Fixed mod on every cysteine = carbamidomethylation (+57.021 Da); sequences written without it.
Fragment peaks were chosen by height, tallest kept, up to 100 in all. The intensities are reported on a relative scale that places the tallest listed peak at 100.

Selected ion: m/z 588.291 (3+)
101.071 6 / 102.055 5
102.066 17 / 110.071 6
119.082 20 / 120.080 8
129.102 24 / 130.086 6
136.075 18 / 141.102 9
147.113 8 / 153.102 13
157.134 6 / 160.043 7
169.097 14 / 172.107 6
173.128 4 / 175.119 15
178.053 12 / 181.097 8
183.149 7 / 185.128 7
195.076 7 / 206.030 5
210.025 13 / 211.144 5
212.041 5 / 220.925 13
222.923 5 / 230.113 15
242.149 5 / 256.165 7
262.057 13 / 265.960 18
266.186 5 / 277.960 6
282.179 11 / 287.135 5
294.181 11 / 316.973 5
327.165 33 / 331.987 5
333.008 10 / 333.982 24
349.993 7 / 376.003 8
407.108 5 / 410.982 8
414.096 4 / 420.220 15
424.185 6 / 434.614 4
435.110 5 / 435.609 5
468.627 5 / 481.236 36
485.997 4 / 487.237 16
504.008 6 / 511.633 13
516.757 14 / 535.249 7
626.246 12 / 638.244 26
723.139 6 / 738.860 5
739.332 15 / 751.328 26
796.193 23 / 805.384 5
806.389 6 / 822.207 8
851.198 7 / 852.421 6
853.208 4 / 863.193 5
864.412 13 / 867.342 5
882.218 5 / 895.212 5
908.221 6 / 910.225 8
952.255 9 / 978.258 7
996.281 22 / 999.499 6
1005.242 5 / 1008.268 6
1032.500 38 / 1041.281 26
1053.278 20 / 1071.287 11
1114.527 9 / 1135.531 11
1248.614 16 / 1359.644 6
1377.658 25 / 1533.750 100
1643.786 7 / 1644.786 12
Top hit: TQGVEITVREDDGSTR
Match confidence: 0.99
Other candidates: none
Calculated monoisotopic mass: 1761.8493 Da
Intensity explained: 22%
Cleavages seen: 8 of 15
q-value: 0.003
Fragment ions:
175.119 y(1)
420.220 y(4)
535.249 y(5)
1135.531 y(10)
1248.614 y(11)
1377.658 y(12)
738.860 y(13)^2
1533.750 y(14)
230.113 b(2)
287.135 b(3)
1359.644 y(12)-H2O
1643.786 y(15)-H2O
1644.786 y(15)-NH3
101.071 Q immonium
102.055 E immonium

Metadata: Digested with trypsin. Charge deconvolution was applied to those fragments whose charge was readable.